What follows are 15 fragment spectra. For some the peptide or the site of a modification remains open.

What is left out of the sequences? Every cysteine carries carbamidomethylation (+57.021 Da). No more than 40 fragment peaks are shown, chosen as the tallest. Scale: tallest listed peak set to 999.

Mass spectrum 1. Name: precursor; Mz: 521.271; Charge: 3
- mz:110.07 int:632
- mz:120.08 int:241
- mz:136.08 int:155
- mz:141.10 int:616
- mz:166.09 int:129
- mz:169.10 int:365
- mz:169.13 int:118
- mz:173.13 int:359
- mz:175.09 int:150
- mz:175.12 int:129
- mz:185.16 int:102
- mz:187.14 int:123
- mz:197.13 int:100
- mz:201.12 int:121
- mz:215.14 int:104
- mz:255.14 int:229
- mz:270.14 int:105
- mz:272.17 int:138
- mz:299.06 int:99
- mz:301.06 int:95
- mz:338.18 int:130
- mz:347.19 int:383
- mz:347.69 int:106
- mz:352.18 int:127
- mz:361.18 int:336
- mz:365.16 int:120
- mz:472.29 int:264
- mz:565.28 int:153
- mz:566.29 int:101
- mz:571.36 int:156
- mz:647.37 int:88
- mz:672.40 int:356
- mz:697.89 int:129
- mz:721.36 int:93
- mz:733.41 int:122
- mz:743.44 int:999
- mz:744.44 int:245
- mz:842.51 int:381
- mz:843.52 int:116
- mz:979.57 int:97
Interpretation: unidentified

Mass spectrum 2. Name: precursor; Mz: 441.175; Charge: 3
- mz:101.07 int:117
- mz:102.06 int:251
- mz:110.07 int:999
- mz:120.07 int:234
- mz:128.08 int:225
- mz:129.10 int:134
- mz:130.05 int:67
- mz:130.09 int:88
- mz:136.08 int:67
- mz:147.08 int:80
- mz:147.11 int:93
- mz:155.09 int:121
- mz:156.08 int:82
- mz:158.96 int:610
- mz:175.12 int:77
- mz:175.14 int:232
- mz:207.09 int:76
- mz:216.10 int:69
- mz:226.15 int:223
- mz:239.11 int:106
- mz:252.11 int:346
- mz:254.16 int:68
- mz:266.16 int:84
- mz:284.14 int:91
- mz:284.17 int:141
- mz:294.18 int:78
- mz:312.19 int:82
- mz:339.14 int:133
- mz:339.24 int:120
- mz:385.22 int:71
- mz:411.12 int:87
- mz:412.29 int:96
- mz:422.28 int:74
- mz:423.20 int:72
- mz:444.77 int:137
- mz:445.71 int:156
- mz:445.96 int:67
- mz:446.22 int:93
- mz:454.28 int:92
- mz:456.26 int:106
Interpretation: none found

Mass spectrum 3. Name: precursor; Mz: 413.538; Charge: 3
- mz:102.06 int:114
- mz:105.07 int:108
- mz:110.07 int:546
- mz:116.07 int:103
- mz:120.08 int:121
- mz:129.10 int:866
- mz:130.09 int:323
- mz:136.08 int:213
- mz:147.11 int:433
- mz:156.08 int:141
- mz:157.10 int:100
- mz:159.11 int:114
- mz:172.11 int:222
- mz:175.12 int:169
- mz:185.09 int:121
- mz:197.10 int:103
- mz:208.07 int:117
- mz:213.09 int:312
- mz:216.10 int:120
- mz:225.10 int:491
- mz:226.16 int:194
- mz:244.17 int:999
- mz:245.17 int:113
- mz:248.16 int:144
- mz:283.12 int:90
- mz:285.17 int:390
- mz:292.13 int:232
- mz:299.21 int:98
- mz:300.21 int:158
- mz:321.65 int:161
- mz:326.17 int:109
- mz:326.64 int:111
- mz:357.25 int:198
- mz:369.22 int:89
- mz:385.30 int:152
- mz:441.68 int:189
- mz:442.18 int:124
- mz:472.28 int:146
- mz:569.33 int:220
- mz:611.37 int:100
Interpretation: (ac)-RKANAS(ph)PSTGK [0.80]; else (ac)-RKANASPST(ph)GK [0.05]; else (ac)-RKANASPS(ph)TGK [0.05]
Localization is not certain.
Fragment matches for the first candidate:
| m/z | ion |
|---|---|
| 129.10 | y1-H2O |
| 147.11 | y1 |
| 292.13 | b5++ |
| 326.64 | b6-H3PO4++ |
| 299.21 | a2 |

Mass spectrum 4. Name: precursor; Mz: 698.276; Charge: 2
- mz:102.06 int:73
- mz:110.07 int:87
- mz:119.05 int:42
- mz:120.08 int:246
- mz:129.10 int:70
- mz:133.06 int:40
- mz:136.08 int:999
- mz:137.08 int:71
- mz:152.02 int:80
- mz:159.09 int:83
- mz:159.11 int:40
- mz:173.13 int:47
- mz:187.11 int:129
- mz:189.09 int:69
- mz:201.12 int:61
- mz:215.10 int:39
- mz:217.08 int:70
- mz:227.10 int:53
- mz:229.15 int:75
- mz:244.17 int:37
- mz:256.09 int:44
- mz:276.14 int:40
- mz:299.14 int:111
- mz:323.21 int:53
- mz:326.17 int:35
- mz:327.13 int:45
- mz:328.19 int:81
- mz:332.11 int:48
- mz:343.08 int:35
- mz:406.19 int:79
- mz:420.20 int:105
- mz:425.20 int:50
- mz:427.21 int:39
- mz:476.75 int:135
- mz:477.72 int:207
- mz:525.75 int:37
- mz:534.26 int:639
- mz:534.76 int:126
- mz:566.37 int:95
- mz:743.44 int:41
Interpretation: no reliable match

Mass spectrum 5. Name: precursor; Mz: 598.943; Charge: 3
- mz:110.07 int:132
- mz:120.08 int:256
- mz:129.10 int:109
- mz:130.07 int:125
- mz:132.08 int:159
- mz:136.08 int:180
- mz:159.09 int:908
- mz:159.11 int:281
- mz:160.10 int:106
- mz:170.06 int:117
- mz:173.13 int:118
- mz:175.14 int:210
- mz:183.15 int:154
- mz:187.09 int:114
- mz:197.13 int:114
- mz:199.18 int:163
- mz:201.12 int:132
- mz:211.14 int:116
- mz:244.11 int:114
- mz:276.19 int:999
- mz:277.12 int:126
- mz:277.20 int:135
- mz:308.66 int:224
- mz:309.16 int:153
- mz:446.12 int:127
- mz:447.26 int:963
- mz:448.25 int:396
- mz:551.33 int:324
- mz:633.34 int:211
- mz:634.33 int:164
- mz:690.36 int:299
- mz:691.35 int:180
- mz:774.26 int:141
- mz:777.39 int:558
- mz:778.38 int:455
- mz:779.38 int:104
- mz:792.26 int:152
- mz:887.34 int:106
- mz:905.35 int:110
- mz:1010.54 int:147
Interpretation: no peptide assigned

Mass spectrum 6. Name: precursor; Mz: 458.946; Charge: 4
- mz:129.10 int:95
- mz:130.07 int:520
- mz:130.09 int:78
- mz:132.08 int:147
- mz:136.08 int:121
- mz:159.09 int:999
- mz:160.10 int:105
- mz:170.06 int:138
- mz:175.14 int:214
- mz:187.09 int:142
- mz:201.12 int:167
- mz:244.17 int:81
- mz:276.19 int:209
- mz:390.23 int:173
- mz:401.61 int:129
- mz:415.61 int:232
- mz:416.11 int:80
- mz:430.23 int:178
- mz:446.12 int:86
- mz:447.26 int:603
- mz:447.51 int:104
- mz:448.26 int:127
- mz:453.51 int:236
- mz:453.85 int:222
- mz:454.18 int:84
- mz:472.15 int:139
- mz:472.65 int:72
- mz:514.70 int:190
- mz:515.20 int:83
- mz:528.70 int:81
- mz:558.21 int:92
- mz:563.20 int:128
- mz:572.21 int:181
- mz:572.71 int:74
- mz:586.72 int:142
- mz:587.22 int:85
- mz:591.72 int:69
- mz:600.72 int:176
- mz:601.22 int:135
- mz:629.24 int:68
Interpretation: KQDTENSS(ph)IDDKNEK as its M+2 isotope [0.40]; else KQDTEN(deam)SS(ph)IDDKNEK as its M+1 isotope [0.25]; else KQ(deam)DTENSS(ph)IDDKNEK as its M+1 isotope [0.15]; else KQDTENS(ph)SIDDKNEK as its M+2 isotope [0.10]
Fragment matches for the first candidate:
| m/z | ion |
|---|---|
| 130.07 | y1-NH3 |
| 276.19 | y2 |
| 514.70 | y8++ |
| 390.23 | y3 |
| 129.10 | y1-H2O or b2++ |
| 558.21 | y9++ |
| 454.18 | precursor-H2O++++ |

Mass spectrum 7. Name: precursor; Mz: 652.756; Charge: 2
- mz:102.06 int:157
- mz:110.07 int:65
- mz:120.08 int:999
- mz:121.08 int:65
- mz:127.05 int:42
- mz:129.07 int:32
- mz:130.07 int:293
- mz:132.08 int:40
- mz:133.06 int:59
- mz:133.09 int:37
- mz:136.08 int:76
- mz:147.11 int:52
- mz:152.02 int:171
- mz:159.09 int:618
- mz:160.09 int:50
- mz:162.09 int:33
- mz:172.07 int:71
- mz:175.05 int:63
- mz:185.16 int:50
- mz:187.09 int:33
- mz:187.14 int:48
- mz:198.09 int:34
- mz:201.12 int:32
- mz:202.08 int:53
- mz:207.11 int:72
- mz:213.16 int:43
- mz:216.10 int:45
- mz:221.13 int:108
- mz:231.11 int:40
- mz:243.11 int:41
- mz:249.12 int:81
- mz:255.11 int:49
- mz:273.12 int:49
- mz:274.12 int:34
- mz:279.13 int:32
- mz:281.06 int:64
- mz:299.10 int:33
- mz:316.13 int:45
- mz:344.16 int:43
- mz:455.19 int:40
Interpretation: no confident match

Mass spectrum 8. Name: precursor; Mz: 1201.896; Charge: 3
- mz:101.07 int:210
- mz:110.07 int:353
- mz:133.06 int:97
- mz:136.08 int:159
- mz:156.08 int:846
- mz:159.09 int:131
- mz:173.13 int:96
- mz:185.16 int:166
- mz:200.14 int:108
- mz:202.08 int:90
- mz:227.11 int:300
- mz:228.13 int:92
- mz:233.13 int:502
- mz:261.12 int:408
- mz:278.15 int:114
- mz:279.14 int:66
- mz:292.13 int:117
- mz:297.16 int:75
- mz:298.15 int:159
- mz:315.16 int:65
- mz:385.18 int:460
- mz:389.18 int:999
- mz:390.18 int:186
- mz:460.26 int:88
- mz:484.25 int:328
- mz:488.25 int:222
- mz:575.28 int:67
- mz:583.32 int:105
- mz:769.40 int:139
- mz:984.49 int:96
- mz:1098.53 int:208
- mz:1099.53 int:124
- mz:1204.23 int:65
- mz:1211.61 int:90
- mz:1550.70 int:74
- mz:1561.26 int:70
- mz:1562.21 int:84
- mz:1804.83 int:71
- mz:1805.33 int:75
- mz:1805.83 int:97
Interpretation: none found

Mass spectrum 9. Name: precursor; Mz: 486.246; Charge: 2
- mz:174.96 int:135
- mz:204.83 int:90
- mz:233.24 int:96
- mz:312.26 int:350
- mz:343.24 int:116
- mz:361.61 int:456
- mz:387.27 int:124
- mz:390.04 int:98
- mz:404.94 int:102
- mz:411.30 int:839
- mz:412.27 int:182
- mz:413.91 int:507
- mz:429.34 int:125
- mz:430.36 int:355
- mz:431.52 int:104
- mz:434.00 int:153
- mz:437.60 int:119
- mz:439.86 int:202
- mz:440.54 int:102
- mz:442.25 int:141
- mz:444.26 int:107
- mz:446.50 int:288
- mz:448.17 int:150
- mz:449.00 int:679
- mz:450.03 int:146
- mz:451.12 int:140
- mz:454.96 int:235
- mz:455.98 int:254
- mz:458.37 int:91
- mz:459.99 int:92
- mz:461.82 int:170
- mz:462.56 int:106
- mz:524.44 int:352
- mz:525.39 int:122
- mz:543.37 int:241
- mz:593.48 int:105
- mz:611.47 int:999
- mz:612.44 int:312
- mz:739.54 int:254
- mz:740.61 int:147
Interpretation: MVKSLS(ph)PK as its M+2 isotope [0.80]; else MVKS(ph)LSPK as its M+2 isotope [0.15]
Localization is not certain.
Fragment matches for the first candidate:
| m/z | ion |
|---|---|
| 611.47 | y5 |
| 411.30 | y3 |
| 524.44 | y4 |
| 612.44 | y5 13C |
| 446.50 | b4 |
| 739.54 | y6 |
| 412.27 | y3 13C |
| 429.34 | b4-NH3 |
| 525.39 | y4 13C |

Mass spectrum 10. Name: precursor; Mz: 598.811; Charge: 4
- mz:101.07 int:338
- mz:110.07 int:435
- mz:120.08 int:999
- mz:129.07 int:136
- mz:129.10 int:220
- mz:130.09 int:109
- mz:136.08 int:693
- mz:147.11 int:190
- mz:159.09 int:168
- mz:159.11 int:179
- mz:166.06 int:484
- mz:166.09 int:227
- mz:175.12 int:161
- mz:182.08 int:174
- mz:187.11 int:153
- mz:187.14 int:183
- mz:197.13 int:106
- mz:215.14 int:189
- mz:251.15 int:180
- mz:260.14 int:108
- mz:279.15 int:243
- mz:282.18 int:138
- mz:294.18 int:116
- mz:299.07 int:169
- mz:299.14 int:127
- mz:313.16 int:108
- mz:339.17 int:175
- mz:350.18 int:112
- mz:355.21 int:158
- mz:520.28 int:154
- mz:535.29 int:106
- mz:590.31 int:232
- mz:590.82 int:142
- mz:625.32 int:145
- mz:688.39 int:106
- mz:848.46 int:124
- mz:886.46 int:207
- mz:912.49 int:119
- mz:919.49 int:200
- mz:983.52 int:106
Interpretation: not identified

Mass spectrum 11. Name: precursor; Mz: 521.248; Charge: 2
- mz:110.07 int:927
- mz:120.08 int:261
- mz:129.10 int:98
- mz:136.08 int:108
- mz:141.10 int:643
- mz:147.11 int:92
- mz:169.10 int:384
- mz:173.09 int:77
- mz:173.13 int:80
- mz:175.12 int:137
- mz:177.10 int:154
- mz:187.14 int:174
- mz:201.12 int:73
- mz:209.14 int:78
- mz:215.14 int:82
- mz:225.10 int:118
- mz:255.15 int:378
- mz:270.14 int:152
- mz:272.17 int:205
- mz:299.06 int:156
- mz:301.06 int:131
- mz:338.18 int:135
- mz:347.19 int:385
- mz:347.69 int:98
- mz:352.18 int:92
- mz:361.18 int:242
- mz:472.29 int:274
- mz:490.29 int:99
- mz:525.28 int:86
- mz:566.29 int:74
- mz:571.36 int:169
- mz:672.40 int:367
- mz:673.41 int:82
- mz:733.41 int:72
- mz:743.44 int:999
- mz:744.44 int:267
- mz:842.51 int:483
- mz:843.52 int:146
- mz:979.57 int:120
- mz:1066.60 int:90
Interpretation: none found

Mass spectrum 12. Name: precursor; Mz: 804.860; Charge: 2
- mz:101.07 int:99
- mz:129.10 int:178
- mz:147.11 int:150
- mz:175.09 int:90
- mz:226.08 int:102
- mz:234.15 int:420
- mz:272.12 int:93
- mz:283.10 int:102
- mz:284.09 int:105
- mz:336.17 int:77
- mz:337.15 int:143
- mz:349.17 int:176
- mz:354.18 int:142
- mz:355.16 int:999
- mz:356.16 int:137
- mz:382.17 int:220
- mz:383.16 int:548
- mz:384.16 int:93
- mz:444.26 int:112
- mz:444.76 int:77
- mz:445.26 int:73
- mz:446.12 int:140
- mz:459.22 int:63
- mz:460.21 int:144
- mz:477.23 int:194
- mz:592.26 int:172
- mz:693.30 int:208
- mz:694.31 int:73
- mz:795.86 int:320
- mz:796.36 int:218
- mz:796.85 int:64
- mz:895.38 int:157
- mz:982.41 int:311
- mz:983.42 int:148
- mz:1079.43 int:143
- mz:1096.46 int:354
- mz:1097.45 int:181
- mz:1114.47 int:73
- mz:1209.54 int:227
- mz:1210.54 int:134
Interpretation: none found

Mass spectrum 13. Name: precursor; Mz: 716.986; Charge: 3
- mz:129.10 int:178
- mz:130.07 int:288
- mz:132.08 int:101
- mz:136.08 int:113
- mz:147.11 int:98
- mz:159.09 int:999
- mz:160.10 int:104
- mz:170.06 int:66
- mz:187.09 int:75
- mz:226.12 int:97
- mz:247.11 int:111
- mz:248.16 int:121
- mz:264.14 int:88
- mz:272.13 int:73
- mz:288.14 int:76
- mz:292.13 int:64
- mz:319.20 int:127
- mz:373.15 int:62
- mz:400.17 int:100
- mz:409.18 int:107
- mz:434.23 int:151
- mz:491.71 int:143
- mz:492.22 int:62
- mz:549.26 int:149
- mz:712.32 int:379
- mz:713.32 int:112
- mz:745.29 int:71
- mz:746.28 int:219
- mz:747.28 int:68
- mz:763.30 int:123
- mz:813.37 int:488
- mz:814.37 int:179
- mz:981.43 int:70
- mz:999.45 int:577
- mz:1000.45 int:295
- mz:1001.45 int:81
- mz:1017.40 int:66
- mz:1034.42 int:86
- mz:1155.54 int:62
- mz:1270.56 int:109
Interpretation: unidentified

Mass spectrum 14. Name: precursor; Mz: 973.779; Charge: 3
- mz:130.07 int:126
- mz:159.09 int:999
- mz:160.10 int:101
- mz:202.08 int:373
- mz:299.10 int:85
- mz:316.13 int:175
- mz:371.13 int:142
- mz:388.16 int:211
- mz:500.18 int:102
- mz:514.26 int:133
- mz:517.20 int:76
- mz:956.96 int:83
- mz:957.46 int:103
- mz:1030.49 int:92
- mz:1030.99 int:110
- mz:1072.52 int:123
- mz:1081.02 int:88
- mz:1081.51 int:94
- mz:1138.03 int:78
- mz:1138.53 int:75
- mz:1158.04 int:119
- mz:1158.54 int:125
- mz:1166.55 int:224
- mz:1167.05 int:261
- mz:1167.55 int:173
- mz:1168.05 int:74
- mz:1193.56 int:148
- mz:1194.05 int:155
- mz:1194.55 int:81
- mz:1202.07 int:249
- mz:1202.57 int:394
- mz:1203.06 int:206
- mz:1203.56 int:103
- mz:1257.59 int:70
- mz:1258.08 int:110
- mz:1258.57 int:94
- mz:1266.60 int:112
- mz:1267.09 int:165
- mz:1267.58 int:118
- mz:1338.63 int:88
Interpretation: no peptide assigned

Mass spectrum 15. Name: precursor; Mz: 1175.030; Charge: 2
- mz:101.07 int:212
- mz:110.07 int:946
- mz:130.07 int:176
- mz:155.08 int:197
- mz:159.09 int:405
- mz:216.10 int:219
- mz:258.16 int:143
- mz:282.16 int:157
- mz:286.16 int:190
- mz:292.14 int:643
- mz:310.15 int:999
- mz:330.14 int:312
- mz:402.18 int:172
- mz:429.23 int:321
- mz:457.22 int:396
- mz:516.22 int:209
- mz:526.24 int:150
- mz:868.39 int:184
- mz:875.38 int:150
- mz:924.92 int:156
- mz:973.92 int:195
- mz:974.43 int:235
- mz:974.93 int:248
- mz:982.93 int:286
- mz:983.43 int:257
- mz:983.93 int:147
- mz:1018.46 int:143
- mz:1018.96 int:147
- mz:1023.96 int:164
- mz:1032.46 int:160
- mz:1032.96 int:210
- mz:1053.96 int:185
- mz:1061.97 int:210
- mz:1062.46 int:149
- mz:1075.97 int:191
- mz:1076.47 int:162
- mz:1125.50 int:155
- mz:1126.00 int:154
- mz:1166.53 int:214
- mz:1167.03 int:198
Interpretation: not identified

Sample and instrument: Biological source: Oryza sativa. Mass spectrometer: LTQ Orbitrap Velos. Low-resolution MS/MS; allow 0.5 m/z on fragment masses.